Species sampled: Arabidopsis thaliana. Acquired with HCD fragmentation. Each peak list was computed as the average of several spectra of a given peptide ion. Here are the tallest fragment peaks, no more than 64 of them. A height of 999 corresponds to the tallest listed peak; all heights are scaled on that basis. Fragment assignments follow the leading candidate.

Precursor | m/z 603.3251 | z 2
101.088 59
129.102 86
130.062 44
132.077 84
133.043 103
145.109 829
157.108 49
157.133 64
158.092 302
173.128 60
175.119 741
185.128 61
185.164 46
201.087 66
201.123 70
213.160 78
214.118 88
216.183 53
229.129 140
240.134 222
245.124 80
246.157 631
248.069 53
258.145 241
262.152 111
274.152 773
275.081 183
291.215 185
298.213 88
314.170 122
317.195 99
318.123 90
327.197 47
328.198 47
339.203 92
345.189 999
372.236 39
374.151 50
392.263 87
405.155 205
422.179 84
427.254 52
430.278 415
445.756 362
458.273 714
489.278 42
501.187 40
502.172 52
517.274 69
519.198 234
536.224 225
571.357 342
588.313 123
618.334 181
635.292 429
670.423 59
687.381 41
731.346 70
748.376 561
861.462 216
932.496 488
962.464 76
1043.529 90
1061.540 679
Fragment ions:
* 175.119 = y1 +R
* 262.152 = y2 +S
* 422.179 = y3 +C(cam)
* 536.224 = y4 +N
* 635.292 = y5 +V
* 748.376 = y6 +L
* 861.462 = y7 +I
* 932.496 = y8 +A
* 274.152 = b1 +(itraq4)-E
* 345.189 = b2 +A
* 458.273 = b3 +I
* 571.357 = b4 +L
* 670.423 = b5 +V
* 157.108 = y1-18
* 158.092 = y1-17
* 245.124 = y2-17
* 405.155 = y3-17
* 519.198 = y4-17
* 731.346 = y6-17
* 246.157 = a1
* 317.195 = a2
* 430.278 = a3
* 157.133 = internal AI-28
* 185.128 = internal AI
* 185.164 = internal LV-28
* 213.160 = internal LV
* 214.118 = internal VN
* 248.069 = internal C(cam)S
* 275.081 = internal NC(cam)
* 298.213 = internal AIL
* 327.197 = internal LVN
* 374.151 = internal VNC(cam)
* 133.043 = C(cam) immonium
* 145.109 = cleaved tag
Candidate: (itraq4)-EAILVNC(cam)SR
Confidence in the match: 0.99
Elemental formula: C47[13C]3H88N15[15N]O16S
Theoretical neutral mass: 1204.6356 Da
Matched intensity: 73%
Backbone bonds with an ion: 8 of 8
From protein: Glycerate dehydrogenase HPR, peroxisomal (HPR, Q9C9W5)
Location: 265-273